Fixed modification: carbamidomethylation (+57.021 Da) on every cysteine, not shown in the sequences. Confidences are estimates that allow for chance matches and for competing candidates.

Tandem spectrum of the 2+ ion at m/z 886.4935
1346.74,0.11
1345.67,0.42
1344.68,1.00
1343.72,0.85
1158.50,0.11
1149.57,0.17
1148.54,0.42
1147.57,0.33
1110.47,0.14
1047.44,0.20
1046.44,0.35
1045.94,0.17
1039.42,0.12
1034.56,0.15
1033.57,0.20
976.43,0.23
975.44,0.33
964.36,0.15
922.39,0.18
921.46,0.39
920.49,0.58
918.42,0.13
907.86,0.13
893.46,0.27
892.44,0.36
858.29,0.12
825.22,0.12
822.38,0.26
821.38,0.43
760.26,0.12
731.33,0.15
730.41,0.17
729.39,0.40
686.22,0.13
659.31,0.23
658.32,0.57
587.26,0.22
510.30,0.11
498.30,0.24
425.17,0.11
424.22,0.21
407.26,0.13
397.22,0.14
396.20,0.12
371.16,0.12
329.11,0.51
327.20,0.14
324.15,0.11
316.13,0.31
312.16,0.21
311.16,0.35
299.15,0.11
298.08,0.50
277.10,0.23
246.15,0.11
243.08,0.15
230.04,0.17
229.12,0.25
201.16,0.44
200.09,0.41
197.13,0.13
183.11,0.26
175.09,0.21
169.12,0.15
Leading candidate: DLSLPVNIVYCPIIR
Certainty: confident
Mods: only the fixed ones
Explained intensity: 39%
Bond coverage: 10 of 14
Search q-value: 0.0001
Protein: Bifunctional pantoate ligase/cytidylate kinase (panC/cmk, Q110U9)
Species: Trichodesmium erythraeum
Precursor neutral mass: 1770.972 Da
Order not fixed by the main ion series: D1-L2, P5-V6, P12-I14
Peak annotations:
175.09  y(1)
201.16  a(2)
229.12  b(2)
298.08  b(3)-H2O
316.13  b(3)
498.30  y(4)
658.32  y(5)
659.31  y(5)+i
729.39  y(12)^2
821.38  y(6)
822.38  y(6)+i
920.49  y(7)
921.46  y(7)+i
1033.57  y(8)
1034.56  y(8)+i
1147.57  y(9)
1343.72  y(11)

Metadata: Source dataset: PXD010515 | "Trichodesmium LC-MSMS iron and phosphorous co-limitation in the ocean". The biological material was derived from Trichodesmium erythraeum IMS101. Recorded for this sample: strain: IMS101. Digestion of the proteins employed trypsin. Instrument = Orbitrap Fusion. Fragment m/z values are accurate only to about 0.5.